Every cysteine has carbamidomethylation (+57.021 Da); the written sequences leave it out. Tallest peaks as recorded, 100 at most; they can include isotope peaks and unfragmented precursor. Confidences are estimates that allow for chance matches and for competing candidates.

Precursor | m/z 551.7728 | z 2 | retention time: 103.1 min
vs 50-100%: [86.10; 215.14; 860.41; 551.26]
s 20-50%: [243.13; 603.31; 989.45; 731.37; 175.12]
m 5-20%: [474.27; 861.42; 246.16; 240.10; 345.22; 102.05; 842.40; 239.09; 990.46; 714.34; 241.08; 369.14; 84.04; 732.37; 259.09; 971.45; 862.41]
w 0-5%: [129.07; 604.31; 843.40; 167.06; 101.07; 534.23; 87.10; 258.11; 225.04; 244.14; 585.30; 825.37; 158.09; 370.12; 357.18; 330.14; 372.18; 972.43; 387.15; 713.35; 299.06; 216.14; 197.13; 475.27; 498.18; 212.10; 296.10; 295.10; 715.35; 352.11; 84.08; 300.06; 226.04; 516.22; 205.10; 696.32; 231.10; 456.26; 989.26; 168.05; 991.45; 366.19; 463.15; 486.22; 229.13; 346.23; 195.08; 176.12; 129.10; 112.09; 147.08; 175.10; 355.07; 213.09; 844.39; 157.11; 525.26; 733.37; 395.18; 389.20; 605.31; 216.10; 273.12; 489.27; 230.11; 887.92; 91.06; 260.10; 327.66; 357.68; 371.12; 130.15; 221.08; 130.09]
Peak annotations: E-18 immonium at 84.04 | L/I immonium at 86.10 | L/I immonium M+1 at 87.10 | Q immonium at 101.07 | E immonium at 102.05 | R-17 immonium at 112.09 | y1-18 at 157.11 | y1-17 at 158.09 | y1 at 175.12 | y1 M+1 at 176.12 | a2 at 215.14 | a2 M+1 at 216.14 | y2-17 at 229.13 | int(EQ-28) at 230.11 | int(EE-28) at 231.10 | int(EQ-18) at 240.10 | int(EE-18) at 241.08 | b2 at 243.13 | b2 M+1 at 244.14 | y2 at 246.16 | int(EQ) at 258.11 | int(EE) at 259.09 | int(EE) M+1 at 260.10 | y3 at 345.22 | y3 M+1 at 346.23 | y6-18^2 at 357.18 | y6-18^2 M+1 at 357.68 | y6^2 at 366.19 | int(EEQ-18) at 369.14 | b3 at 372.18 | int(EEQ) at 387.15 | y4-18 at 456.26 | y4 at 474.27 | y4 M+1 at 475.27 | int(QEEV) at 486.22 | y5-18 at 585.30 | y5 at 603.31 | y6-18 at 713.35 | y6-17 at 714.34 | y6-17 M+1 at 715.35 | y6 at 731.37 | y6 M+1 at 732.37 | y6 M+2 at 733.37 | y7-18 at 842.40 | y7-18 M+1 at 843.40 | y7 at 860.41 | y7 M+1 at 861.42 | y7 M+2 at 862.41 | y8-18 at 971.45 | y8-17 at 972.43 | y8 at 989.45 | y8 M+1 at 990.46 | y8 M+2 at 991.45
Top candidate: IEEQEEVAR - 99%
Formula: C45H75N13O19; Calculated mass: 1101.5302 Da; Error: +0.8 ppm; Intensity explained: 80%; Protein's organism: Helicobacter pylori

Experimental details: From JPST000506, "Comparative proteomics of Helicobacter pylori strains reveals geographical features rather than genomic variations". Sample conditions: organism: Helicobacter pylori. Proteins were subjected to digestion with trypsin.